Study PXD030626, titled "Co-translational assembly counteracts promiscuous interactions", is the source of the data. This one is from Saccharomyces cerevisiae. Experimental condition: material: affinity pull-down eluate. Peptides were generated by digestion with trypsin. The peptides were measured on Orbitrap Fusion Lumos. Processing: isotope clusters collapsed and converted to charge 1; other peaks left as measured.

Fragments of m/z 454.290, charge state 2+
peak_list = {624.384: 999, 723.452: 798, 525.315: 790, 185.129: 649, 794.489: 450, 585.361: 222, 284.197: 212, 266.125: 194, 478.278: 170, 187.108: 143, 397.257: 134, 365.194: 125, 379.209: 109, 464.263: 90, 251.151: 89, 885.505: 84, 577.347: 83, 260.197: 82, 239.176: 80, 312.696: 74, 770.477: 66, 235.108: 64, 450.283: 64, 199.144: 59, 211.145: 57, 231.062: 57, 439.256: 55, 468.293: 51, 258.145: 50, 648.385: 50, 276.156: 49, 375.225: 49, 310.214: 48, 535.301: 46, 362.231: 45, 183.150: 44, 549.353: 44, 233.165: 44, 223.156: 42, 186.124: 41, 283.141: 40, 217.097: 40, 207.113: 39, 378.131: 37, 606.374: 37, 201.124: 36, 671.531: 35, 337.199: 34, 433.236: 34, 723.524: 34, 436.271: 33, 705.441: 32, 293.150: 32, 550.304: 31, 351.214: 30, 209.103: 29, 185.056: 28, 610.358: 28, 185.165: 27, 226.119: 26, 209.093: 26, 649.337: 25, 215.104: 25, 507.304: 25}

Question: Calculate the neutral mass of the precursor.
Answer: 906.565 Da; that is (m/z − 1.00728) times 2.

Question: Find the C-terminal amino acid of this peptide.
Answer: Lysine, i.e. K.

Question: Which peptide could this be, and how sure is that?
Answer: LAVVGAHLK - firm

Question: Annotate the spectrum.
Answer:
260.20,y2
397.26,y3
468.29,y4
525.32,y5
624.38,y6
312.70,y6(2+)
723.45,y7
362.23,y7(2+)
794.49,y8
185.13,b2
284.20,b3
648.39,b7
450.28,y4-H2O
199.14,internal VV
209.10,internal AH
223.16,internal HL-CO
251.15,internal HL
266.13,internal GAH
365.19,internal VGAH
379.21,internal GAHL

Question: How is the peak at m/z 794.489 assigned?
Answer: The ion y8 gives the peak at m/z 794.489; it corresponds to the last 8 residues (AVVGAHLK), charge 1+.

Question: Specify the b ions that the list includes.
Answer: b2, b3 and b7.